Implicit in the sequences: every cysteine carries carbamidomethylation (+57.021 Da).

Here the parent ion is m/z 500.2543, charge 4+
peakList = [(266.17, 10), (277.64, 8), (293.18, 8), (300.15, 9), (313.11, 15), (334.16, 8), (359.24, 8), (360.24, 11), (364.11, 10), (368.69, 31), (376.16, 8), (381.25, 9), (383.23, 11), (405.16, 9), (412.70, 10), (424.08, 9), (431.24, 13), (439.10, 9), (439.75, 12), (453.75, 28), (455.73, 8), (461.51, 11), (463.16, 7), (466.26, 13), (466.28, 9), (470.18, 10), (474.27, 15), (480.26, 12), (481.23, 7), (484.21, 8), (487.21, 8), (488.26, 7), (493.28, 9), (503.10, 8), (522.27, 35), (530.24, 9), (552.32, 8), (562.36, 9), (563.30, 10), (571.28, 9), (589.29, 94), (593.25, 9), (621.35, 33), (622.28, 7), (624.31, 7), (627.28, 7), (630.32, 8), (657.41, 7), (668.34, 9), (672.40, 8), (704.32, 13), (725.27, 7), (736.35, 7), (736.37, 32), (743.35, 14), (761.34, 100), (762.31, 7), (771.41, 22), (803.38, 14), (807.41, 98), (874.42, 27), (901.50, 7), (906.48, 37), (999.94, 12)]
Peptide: RHDLVDAVFALGDDDLAR (very strong, 99%)
Mods: none; Elemental formula: C86H136N26O29; Monoisotopic mass: 1996.9967 Da; Bond coverage: 11 of 17; From protein: Glycine--tRNA ligase beta subunit (glyS, A0A0H3C804); Order not fixed by the main ion series: R1-L4, F9-A10, L16-R18
Assignments: 266.17 a(2), 359.24 y(3), 368.69 b(6)++, 453.75 b(8)++, 474.27 y(4), 522.27 b(4), 571.28 y(5)-H2O, 589.29 y(5), 621.35 b(5), 704.32 y(6), 736.37 b(6), 743.35 y(7)-H2O, 761.34 y(7), 807.41 b(7), 874.42 y(8), 906.48 b(8)

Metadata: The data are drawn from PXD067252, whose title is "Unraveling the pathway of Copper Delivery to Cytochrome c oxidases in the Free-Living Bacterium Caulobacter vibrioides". The sample derives from Caulobacter vibrioides NA1000. Sample details: strain: NA1000; material: whole cells. Protease used: trypsin. The instrument used was timsTOF Pro.